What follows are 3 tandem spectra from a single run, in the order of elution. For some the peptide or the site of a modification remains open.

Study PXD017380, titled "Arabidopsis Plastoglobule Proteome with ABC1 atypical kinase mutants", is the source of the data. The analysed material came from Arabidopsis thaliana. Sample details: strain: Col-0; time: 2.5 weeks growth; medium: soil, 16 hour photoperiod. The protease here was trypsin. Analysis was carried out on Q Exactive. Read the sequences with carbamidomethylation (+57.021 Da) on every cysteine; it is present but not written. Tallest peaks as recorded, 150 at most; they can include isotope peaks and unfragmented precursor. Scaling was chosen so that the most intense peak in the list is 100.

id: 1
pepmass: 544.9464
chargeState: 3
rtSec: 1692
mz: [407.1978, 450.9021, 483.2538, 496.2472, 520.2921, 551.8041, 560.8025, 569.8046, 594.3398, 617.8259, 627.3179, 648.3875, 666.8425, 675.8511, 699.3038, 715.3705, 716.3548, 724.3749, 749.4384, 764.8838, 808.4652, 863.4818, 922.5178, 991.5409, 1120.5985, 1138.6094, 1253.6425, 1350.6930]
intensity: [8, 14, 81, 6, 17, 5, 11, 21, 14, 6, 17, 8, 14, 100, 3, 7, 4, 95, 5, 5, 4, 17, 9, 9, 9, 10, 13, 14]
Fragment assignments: 675.8511 y11^2; 724.3749 y12^2; 483.2538 y12^3; 569.8046 y9^2; 863.4818 y7; 627.3179 y10^2; 520.2921 y4; 450.9021 y11^3; 1350.6930 y11; 666.8425 y11-H2O^2; 1253.6425 y10; 560.8025 y9-H2O^2; 1138.6094 y9; 991.5409 y8; 1120.5985 y9-H2O; 648.3875 y5; 715.3705 y12-H2O^2; 749.4384 y6
Best candidate: NAPPDFQNTKLMTR 99%

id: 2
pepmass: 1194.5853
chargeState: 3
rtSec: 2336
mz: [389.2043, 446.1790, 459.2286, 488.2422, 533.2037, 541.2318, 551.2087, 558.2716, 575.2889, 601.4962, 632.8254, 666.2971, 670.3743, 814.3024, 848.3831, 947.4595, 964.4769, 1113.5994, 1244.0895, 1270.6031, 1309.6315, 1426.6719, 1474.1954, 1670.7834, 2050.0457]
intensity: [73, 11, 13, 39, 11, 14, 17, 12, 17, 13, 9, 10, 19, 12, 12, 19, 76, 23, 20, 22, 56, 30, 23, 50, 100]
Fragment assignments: no assignments
Best candidate: unidentified

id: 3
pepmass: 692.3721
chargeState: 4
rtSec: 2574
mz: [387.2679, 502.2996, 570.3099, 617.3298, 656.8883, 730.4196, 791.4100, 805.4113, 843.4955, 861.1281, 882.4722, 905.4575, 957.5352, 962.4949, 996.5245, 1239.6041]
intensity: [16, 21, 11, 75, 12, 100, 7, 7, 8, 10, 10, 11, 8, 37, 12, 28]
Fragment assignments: 730.4196 y6; 617.3298 y5; 962.4949 b18^2; 1239.6041 b12; 502.2996 y4; 387.2679 y3; 905.4575 b17^2; 570.3099 y10-H2O^2; 861.1281 y23^3; 957.5352 y8; 843.4955 y7; 805.4113 b15^2
Best candidate: NAASLLDDKDPVKLEAENILDDLVR 90%